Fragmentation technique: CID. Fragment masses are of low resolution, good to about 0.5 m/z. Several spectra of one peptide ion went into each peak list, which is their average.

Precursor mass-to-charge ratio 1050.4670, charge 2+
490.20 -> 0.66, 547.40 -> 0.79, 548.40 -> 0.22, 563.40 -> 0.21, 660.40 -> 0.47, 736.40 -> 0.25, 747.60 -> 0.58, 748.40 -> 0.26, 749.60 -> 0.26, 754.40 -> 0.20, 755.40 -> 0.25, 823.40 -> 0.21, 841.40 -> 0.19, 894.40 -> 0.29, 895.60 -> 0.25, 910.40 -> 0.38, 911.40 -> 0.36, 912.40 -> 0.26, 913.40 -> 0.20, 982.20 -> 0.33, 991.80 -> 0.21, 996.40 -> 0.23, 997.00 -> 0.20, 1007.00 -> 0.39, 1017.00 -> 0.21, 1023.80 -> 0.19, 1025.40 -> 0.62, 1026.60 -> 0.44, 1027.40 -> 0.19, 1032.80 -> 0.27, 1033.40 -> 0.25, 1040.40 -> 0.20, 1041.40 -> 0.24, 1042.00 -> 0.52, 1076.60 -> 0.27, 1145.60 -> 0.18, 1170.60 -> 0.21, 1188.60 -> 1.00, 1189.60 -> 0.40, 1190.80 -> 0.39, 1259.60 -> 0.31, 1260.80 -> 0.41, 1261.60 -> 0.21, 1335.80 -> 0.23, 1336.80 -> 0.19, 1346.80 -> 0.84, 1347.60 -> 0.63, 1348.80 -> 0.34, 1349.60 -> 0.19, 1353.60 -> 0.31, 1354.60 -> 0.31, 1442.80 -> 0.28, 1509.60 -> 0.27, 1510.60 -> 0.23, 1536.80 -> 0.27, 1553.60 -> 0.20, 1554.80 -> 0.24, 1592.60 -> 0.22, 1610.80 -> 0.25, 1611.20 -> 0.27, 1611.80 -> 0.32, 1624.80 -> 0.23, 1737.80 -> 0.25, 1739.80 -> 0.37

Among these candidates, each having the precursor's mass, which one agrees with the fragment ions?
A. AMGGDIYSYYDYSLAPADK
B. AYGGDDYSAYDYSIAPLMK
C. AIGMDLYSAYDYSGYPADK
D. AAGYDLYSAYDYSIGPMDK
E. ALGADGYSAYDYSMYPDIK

Answer: D
How many b and y ions match? 1 for A, 0 for B, 1 for C, 19 for D and 1 for E.

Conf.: secure
Peak labels: 490.20: y4, 547.40: y5, 548.40: y5 M+1, 563.40: a6, 660.40: y6, 736.40: b7-H2O, 747.60: y7, 748.40: y7 M+1, 754.40: b7, 755.40: y13++, 823.40: b8-H2O, 841.40: b8, 894.40: b9-H2O, 910.40: y8, 1025.40: y9, 1026.60: y9 M+1, 1041.40: p-H2O++, 1170.60: y10-H2O, 1188.60: y10, 1189.60: y10 M+1, 1259.60: y11, 1346.80: y12, 1353.60: b12, 1354.60: b12 M+1, 1509.60: y13, 1510.60: y13 M+1, 1553.60: b14, 1592.60: b15-H2O, 1610.80: b15, 1737.80: y15